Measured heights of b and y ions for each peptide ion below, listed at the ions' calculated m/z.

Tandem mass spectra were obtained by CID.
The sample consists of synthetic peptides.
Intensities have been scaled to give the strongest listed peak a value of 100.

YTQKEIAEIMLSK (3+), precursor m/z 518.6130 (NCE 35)
147.113	1	y1
174.118	1	y3(2+)
234.145	13	y2
239.638	2	y4(2+)
261.140	1	b4(2+)
265.118	23	b2
296.180	10	y5(2+)
325.661	2	b5(2+)
347.229	20	y3
360.702	7	y6(2+)
382.203	13	b6(2+)
393.177	5	b3
396.220	22	y7(2+)
417.721	42	b7(2+)
452.762	7	y8(2+)
478.269	54	y4
482.243	32	b8(2+)
538.785	22	b9(2+)
581.331	15	y10(2+)
591.353	65	y5
604.305	15	b10(2+)
645.360	100	y11(2+)
650.314	17	b5
660.847	12	b11(2+)
695.884	46	y12(2+)
704.363	10	b12(2+)
720.396	75	y6
763.398	27	b6
791.433	45	y7
834.436	17	b7
904.517	2	y8
963.478	20	b8
1033.560	1	y9
1076.562	4	b9
1161.655	1	y10
1207.603	1	b10

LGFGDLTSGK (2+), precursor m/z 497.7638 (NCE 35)
147.113	1	y1
171.113	12	b2
204.134	3	y2
253.153	1	y5(2+)
291.166	10	y3
318.181	9	b3
339.177	1	y7(2+)
375.203	4	b4
392.214	16	y4
412.711	100	y8(2+)
441.222	6	y9(2+)
490.230	9	b5
505.298	12	y5
603.314	5	b6
620.325	20	y6
677.346	76	y7
704.361	4	b7
791.393	2	b8
824.415	65	y8
848.415	3	b9
881.436	52	y9

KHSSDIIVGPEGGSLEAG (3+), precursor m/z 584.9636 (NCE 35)
177.100	1	b3(2+)
266.161	1	b2
276.119	1	y3
278.130	1	b5(2+)
334.672	3	b6(2+)
353.193	1	b3
389.203	1	y4
391.214	6	b7(2+)
440.225	1	b4
440.748	23	b8(2+)
469.259	6	b9(2+)
476.235	1	y5
517.785	2	b10(2+)
533.257	3	y6
555.252	1	b5
590.278	1	y7
610.817	1	b12(2+)
639.328	2	b13(2+)
668.336	2	b6
682.844	5	b14(2+)
719.321	1	y8
739.386	9	b15(2+)
781.420	3	b7
803.907	100	b16(2+)
812.894	4	y17(2+)
816.373	2	y9
839.426	11	b17(2+)
873.395	14	y10
880.489	2	b8
937.510	1	b9
972.463	3	y11
1034.563	1	b10
1085.547	1	y12
1163.605	1	b11
1198.631	1	y13
1220.627	1	b12
1313.658	1	y14

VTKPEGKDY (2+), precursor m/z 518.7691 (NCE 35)
182.081	4	y1
201.123	7	b2
297.108	9	y2
329.218	4	b3
354.664	1	y6(2+)
370.719	2	b7(2+)
418.711	48	y7(2+)
425.203	2	y3
426.271	1	b4
428.232	28	b8(2+)
469.235	16	y8(2+)
482.225	9	y4
555.314	5	b5
611.267	3	y5
612.335	1	b6
708.320	100	y6
740.430	16	b7
836.415	18	y7
855.457	3	b8
937.463	4	y8

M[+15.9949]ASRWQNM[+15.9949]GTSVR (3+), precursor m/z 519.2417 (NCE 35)
175.119	5	y1
181.113	1	y3(2+)
219.080	18	b2
231.610	1	b4(2+)
231.637	1	y4(2+)
260.148	1	y5(2+)
274.187	3	y2
306.112	2	b3
324.650	7	b5(2+)
333.666	10	y6(2+)
361.219	15	y3
388.679	19	b6(2+)
390.687	17	y7(2+)
445.701	30	b7(2+)
454.716	6	y8(2+)
462.213	22	b4
462.267	22	y4
519.218	2	b8(2+)
519.289	2	y5
547.729	17	b9(2+)
547.756	17	y9(2+)
598.253	9	b10(2+)
625.807	20	y10(2+)
648.292	9	b5
666.324	16	y6
669.323	100	y11(2+)
691.303	1	b12(2+)
704.841	27	y12(2+)
776.351	14	b6
780.367	20	y7
890.394	5	b7
908.425	2	y8
1037.429	1	b8
1094.451	1	b9
1094.505	1	y9

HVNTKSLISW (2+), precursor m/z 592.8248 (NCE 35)
205.097	15	y1
237.135	51	b2
290.664	1	b5(2+)
292.129	68	y2
334.180	2	b6(2+)
351.178	4	b3
390.722	4	b7(2+)
405.213	5	y3
447.264	21	b8(2+)
452.225	7	b4
490.780	33	b9(2+)
518.297	4	y4
524.295	1	y9(2+)
580.320	15	b5
605.329	1	y5
667.352	6	b6
733.424	6	y6
780.436	16	b7
834.472	9	y7
893.520	95	b8
948.515	100	y8
980.552	11	b9
1047.583	18	y9

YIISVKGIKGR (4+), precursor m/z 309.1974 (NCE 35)
116.574	1	y2(2+)
158.445	1	y4(3+)
175.119	1	y1
177.452	1	y5(3+)
180.621	1	y3(2+)
220.150	1	y6(3+)
232.140	7	y2
237.163	1	y4(2+)
253.173	1	y7(3+)
265.674	2	y5(2+)
277.155	7	b2
282.184	5	y8(3+)
319.878	100	y9(3+)
329.722	3	y6(2+)
334.883	1	b9(3+)
352.721	1	b6(2+)
353.890	1	b10(3+)
357.573	53	y10(3+)
360.235	1	y3
379.256	6	y7(2+)
381.231	1	b7(2+)
390.239	1	b3
422.772	59	y8(2+)
437.773	1	b8(2+)
473.319	1	y4
477.271	1	b4
479.314	5	y9(2+)
501.821	1	b9(2+)
530.332	1	b10(2+)
530.341	1	y5
535.856	1	y10(2+)
658.436	1	y6
757.504	1	y7
761.456	1	b7

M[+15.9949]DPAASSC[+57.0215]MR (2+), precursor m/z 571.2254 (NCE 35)
175.119	2	y1
263.070	24	b2
306.159	2	y2
320.631	1	y5(2+)
356.149	1	y6(2+)
360.122	3	b3
391.668	1	y7(2+)
431.159	15	b4
440.194	70	y8(2+)
466.190	6	y3
497.708	4	y9(2+)
502.197	28	b5
553.222	49	y4
589.229	8	b6
640.254	46	y5
676.261	2	b7
711.291	29	y6
782.328	8	y7
836.291	2	b8
879.381	100	y8
967.332	3	b9
994.408	4	y9

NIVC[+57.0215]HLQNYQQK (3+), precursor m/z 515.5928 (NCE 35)
147.113	1	y1
202.119	1	y3(2+)
228.134	6	b2
275.171	1	y2
312.650	1	b5(2+)
327.203	1	b3
340.672	1	y5(2+)
369.192	1	b6(2+)
403.230	1	y3
404.701	1	y6(2+)
433.221	1	b7(2+)
461.243	1	y7(2+)
487.233	1	b4
490.243	1	b8(2+)
529.773	1	y8(2+)
566.293	1	y4
571.774	1	b9(2+)
609.788	9	y9(2+)
624.292	1	b5
635.803	1	b10(2+)
659.322	100	y10(2+)
680.336	1	y5
715.864	1	y11(2+)
737.376	1	b6
808.395	1	y6
865.435	1	b7
921.479	1	y7
979.478	1	b8
1058.538	1	y8

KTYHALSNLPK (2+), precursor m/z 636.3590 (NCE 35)
230.150	3	b2
244.166	55	y2
301.158	9	b5(2+)
336.208	1	y6(2+)
357.250	13	y3
393.213	5	b3
401.216	2	b7(2+)
440.256	38	y8(2+)
458.238	6	b8(2+)
471.293	7	y4
514.780	16	b9(2+)
521.788	37	y9(2+)
530.272	26	b4
558.325	35	y5
563.306	38	b10(2+)
572.311	100	y10(2+)
601.309	18	b5
671.409	36	y6
714.393	19	b6
742.446	67	y7
801.425	6	b7
879.505	46	y8
915.468	11	b8
1028.552	99	b9
1042.568	34	y9
1125.605	6	b10
1143.616	22	y10